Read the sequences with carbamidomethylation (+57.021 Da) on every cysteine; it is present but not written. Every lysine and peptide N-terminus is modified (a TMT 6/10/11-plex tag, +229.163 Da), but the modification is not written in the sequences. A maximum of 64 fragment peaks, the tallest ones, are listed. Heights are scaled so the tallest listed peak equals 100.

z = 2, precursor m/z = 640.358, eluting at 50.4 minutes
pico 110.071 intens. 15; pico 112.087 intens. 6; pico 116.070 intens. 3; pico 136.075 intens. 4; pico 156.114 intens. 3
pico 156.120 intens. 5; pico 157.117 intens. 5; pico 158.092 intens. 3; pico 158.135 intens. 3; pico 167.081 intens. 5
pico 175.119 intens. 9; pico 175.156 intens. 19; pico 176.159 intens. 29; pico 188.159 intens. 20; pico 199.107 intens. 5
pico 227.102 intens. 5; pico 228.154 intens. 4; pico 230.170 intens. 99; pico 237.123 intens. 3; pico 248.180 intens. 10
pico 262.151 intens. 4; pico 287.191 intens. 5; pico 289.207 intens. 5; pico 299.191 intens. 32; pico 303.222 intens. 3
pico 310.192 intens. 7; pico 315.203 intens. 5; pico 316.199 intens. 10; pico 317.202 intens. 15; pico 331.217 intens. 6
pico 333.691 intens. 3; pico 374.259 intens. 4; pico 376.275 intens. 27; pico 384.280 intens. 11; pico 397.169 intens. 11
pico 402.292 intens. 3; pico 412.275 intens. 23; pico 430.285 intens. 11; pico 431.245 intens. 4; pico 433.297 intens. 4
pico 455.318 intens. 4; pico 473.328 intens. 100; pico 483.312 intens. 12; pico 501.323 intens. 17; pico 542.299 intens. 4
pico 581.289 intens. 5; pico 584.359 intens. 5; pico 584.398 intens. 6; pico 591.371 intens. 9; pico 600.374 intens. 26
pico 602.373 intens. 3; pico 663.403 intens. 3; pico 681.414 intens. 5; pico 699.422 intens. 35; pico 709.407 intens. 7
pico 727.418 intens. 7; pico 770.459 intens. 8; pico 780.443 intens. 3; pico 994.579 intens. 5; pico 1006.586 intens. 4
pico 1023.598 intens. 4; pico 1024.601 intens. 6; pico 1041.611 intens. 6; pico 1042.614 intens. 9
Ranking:
* S[Phospho]LAPEPK	secure, 99%
Modifications: phosphorylation on S1
Share of listed intensity explained: 48%
Bond coverage: 6 of 6
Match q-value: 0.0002
Taxon: Homo sapiens
Neutral mass: 1278.701 Da
Stretches of unproven order: none
Ions assigned:
mz,ion
230.170,tag ion
376.275,y1
397.169,b1
412.275,b2-H3PO4
455.318,y2-H2O
473.328,y2
483.312,b3-H3PO4
581.289,b3
584.359,y3-H2O
591.371,prec-H3PO4(2+)
602.373,y3
681.414,y4-H2O
699.422,y4
709.407,b5-H3PO4
770.459,y5

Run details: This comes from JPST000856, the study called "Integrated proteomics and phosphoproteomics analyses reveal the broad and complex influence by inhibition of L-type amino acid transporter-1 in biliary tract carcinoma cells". Material from Homo sapiens was analysed. Sample conditions: strain: KKU-100; material: biliary tract cancer cells; extract: IMAC phosphopeptide enrichment. The peptides result from digestion with trypsin. The mass spectrometer used for acquisition was Q Exactive.